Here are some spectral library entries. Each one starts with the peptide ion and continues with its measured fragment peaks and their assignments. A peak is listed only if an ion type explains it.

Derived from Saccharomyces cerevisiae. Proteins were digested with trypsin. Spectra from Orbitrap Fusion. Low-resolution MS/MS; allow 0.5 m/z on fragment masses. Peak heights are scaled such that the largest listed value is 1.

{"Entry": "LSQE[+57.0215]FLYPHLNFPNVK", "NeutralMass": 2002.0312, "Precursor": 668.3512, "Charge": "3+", "mass": [485.00, 515.27, 533.53, 601.97, 615.01, 718.37, 745.16, 757.39, 775.39, 776.44, 838.20, 902.27, 938.55, 945.75], "abundance": [0.320, 0.117, 0.406, 0.554, 1.000, 0.056, 0.556, 0.092, 0.185, 0.105, 0.451, 0.225, 0.070, 0.174], "ion": ["y8++", "b4", "y9++", "y14+++", "y10++", "y6", "y12++", "b6-H2O", "b6", "b6 M+1", "y13++", "y14++", "b7", "y15++"]}
Reliability: fairly confident